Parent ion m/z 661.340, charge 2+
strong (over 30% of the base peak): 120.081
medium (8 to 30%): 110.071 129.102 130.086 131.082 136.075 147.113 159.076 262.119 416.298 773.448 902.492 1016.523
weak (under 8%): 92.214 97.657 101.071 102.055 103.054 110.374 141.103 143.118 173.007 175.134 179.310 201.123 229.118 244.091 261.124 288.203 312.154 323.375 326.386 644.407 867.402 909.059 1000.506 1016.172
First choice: SAFNEELDRLK
Match confidence: 99%
Not ruled out: none found
Theoretical neutral mass: 1320.6674 Da | Explained intensity: 70% | Bond coverage: 6 of 10 | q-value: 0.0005 | From protein: Isoleucine--tRNA ligase (ileS, P56456) | Location: 828-838
Interpreted peaks: 147.11 is y_1 | 416.30 is y_3 | 644.41 is y_5 | 773.45 is y_6 | 902.49 is y_7 | 159.08 is b_2 | 129.10 is y_1-H2O | 130.09 is y_1-NH3 | 131.08 is a_2 | 201.12 is int LD-CO | 229.12 is int LD | 244.09 is int NE | 262.12 is int FN | 102.06 is imm. E | 120.08 is imm. F

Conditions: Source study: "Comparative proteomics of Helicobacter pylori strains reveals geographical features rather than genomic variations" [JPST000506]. Protease: trypsin.